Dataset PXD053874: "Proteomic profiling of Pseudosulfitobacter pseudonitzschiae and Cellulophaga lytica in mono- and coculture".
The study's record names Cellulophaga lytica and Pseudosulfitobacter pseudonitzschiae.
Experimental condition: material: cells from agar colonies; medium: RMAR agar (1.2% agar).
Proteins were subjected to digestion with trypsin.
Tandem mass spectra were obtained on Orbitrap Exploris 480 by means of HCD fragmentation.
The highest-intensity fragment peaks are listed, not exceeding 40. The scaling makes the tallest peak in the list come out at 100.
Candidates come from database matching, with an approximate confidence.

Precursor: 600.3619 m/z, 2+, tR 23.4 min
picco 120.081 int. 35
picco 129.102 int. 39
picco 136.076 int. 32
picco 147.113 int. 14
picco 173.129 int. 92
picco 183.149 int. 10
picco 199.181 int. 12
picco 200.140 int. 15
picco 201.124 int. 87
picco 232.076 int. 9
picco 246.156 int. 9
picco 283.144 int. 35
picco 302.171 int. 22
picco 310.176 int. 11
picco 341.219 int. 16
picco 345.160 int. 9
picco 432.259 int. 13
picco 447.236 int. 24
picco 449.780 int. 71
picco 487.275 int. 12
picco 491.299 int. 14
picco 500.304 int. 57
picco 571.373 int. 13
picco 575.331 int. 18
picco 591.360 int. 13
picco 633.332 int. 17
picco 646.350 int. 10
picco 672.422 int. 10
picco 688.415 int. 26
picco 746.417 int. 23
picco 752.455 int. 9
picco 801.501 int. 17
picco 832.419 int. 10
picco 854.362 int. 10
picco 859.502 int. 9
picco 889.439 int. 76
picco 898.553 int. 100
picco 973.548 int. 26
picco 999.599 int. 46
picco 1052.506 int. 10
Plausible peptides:
#1 TVTPIIKHYK - firm, 99%
Molecular formula: C57H94N14O14 | Precursor mass error: +1.5 ppm | Explained intensity: 63% | Bond coverage: 8 of 9 | Precursor neutral mass: 1198.709 Da | Peptide ends: one end was not made by the enzyme | Order not shown by the fragments: T1-V2
Peak labels:
- y(1) +K, 147.11
- y(2) +Y, 310.18
- y(3) +H, 447.24
- y(4) +K, 575.33
- y(5) +I, 688.42
- y(6) +I, 801.50
- y(7) +P, 898.55
- y(7)^2, 449.78
- y(8) +T, 999.60
- y(8)^2, 500.30
- b(2) +TV, 201.12
- b(3) +T, 302.17
- y(1)-H2O, 129.10
- y(8)-H2O^2, 491.30
- a(2), 173.13
- prec-H2O^2, 591.36
- imm Y, 136.08